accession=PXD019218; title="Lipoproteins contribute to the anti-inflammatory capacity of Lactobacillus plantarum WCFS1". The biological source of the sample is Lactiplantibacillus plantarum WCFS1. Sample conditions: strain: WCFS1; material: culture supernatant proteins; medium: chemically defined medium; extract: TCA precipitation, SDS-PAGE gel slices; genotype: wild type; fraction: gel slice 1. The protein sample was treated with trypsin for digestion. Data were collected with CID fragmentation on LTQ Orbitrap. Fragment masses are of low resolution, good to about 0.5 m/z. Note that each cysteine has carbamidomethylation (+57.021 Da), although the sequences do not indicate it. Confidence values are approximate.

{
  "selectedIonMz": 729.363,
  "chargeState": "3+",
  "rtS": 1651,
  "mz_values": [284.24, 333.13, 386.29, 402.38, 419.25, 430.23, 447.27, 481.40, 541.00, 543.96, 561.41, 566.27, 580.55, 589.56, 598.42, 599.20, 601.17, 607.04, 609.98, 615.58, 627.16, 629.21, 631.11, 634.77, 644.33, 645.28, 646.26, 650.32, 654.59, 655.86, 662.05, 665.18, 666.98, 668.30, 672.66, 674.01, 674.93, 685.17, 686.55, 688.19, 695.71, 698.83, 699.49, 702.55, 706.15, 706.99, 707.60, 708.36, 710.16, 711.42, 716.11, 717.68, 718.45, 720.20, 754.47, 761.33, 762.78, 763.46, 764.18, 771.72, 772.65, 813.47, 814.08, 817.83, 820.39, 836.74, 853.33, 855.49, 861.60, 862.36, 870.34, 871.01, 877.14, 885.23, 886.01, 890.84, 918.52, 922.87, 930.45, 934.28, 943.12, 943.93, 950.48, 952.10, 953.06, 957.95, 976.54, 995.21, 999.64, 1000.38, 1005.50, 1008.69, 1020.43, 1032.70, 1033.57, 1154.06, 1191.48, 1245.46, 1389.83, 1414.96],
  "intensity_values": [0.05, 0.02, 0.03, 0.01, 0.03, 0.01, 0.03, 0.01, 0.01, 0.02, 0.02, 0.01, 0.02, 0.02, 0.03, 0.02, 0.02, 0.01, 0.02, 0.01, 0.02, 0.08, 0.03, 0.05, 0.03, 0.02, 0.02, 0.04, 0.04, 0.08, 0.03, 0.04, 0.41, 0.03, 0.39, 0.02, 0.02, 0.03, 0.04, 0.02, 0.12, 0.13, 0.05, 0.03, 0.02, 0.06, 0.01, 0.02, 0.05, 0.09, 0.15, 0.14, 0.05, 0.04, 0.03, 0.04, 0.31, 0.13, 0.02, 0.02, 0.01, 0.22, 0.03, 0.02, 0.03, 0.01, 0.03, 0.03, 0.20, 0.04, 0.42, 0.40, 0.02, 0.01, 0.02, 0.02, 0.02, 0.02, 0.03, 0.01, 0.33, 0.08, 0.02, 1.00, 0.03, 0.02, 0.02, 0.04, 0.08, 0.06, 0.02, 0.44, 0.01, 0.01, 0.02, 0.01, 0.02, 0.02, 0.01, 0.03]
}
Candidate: GIIYNTAGSNYNFKYM(ox)SVK
Estimated probability: 0.99
Monoisotopic mass: 2185.0514 Da; Explained intensity: 52%; Backbone bonds with an ion: 9 of 18; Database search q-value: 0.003; From protein: Oligopeptide ABC transporter, substrate binding protein (oppA, F9UN51); Species: Lactiplantibacillus plantarum; Precursor neutral mass: 2185.067 Da
Matched peaks: {"b3+": 284.24, "y6++": 386.29, "b4+": 447.27, "y9++": 598.42, "y16-H2O+++": 629.21, "b12++": 634.77, "b6-H2O+": 644.33, "y17+++": 672.66, "y11++": 698.83, "y13++": 762.78, "y14++": 813.47, "y15-H2O++": 861.60, "y15++": 870.34, "y16-H2O++": 943.12, "y16++": 952.10, "y17++": 1008.69}